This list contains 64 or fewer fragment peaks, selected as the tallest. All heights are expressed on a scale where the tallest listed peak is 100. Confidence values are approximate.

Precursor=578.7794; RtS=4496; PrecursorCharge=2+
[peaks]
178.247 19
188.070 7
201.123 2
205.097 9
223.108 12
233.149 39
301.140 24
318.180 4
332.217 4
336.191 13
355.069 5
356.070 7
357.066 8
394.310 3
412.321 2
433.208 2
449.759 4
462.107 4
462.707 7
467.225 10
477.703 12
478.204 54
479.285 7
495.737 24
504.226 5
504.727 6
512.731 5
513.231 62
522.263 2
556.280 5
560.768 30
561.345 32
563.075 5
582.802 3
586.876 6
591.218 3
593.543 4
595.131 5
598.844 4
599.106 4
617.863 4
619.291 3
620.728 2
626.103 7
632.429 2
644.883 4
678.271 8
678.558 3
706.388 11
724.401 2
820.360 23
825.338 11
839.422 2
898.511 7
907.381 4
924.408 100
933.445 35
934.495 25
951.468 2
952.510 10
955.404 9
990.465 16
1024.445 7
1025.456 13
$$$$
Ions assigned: y2 +TL 233.149; y3 +V 332.217; y4 +F 479.285; b5 678.271; b6 +F 825.338; b7 +V 924.408; b8 +T 1025.456; b7-NH3 907.381
Candidate sequences:
1. QYEEQFVTL 99%
Mods: none
Formula: C53H77N11O18
Error: -0.5 ppm
Matched intensity: 24%
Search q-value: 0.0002
Protein: Exportin-1 (XPO1, O14980)
Organism: Homo sapiens
Order not shown by the fragments: Q1-Q5
Probably mixed in: EEPRVIDLW [z=2] - y1 205.097; y2 318.180; y3 433.208; b6 724.401; b7 839.422; y7 898.511; b8 952.510

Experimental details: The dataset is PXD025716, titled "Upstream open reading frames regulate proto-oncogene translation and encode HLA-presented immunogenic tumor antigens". Sample organism: Homo sapiens. The sample: material: CD34-enriched hematopoietic progenitor cells from mobilized blood; clinical group: benign (no hematological malignancy); extract: HLA class I peptides (W6/32 immunoaffinity); method: nano-LC-MS/MS, Orbitrap Fusion Lumos, CID, positive. Digestion enzyme: none used. Peptides were fragmented with CID.